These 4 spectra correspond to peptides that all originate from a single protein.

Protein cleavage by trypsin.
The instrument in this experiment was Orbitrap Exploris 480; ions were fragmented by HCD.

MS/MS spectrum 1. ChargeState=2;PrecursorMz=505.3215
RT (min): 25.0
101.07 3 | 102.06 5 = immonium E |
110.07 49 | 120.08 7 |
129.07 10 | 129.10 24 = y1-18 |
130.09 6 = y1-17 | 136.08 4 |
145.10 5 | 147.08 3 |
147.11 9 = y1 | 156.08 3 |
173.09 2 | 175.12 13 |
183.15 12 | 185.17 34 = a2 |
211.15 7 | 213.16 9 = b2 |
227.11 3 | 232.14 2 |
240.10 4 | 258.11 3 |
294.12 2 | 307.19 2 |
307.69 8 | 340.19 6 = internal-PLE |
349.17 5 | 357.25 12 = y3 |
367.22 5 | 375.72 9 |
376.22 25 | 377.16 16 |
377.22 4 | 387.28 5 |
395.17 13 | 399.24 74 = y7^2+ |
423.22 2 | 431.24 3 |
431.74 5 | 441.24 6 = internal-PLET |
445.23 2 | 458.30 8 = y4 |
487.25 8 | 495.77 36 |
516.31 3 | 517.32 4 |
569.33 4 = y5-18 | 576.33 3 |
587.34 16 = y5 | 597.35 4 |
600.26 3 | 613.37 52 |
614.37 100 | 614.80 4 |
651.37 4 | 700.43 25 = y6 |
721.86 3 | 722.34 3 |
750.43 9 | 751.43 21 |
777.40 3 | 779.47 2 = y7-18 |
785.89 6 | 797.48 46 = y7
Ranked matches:
1) LVPLETPLK (high, 99%)

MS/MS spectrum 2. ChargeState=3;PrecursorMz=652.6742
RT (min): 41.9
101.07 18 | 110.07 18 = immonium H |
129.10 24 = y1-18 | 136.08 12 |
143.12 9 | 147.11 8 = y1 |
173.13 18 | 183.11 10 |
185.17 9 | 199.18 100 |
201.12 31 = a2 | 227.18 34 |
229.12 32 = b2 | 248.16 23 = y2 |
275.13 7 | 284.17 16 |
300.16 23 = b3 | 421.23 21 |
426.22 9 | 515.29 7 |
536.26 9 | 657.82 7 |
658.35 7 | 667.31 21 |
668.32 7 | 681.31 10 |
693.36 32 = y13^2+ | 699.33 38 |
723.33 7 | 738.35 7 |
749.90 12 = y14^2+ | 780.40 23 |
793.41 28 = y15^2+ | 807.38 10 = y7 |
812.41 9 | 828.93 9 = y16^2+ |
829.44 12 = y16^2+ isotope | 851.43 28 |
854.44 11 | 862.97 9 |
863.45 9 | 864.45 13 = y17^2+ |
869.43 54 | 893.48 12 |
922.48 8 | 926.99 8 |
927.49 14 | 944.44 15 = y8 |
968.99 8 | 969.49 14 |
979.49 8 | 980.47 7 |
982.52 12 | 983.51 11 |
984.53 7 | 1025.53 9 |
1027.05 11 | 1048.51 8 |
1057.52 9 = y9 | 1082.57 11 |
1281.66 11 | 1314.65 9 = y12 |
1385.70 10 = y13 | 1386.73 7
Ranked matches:
1) LDAASIASGLLHDTVEDTK (high, 99%)
Likely co-fragmented peptide: IILVDHSDLAQSLENLSKGELIGIYDHHK (5+, m/z 652.35): b2 (227.18) | y2 (284.17) | y3 (421.23) | y4 (536.26) | y5 (699.33) | y6 (812.41) | y7 (869.43) | b8 (893.48) | y8 (982.52) | y11 (1281.66)

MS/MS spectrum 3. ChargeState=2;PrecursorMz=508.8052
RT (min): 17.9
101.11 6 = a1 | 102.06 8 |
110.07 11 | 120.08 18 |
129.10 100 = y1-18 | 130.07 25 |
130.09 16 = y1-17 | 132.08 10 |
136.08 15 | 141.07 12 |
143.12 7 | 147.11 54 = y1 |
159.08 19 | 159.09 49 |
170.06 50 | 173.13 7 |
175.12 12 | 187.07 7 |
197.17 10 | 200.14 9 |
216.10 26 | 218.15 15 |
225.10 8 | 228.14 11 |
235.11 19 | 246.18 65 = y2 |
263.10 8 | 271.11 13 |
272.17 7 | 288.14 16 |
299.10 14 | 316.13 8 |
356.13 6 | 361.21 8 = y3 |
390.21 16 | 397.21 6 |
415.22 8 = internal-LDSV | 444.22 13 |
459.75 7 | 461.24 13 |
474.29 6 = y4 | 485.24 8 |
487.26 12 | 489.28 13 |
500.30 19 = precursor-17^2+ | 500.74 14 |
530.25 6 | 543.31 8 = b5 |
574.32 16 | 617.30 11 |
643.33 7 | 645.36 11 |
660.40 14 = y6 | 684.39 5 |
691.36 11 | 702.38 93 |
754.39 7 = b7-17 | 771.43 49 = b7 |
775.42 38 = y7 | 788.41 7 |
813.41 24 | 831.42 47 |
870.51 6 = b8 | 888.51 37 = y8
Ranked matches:
1) KLDSVIDVK (high, 99%)

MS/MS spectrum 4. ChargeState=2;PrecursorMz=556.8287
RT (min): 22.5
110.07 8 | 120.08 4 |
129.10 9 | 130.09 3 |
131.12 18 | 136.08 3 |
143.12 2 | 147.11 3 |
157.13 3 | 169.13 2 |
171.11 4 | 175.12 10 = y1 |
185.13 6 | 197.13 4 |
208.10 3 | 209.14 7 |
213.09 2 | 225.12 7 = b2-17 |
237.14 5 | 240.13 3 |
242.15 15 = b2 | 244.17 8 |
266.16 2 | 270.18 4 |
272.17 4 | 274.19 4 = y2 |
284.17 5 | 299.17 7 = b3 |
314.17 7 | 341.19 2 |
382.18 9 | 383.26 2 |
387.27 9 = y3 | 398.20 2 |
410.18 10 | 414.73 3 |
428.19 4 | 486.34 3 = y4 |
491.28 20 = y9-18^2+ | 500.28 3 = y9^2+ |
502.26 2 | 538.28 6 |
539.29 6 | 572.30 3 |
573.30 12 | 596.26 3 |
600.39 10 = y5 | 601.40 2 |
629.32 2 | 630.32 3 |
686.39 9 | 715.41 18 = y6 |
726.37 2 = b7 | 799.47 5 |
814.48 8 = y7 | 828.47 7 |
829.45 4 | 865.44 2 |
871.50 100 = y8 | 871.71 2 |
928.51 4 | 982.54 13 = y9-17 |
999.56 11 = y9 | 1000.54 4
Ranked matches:
1) IQGVDNVLVR (high, 99%)

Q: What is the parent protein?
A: GTP pyrophosphokinase (C3Y92_03995, A0A4P6HI20, Solidesulfovibrio carbinolicus).

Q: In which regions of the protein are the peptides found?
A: LDAASIASGLLHDTVEDTK (61-79), LVPLETPLK (431-439), IQGVDNVLVR (582-591), KLDSVIDVK (710-718).

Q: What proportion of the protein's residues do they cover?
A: Sequence coverage is 6% (47 of 740 residues).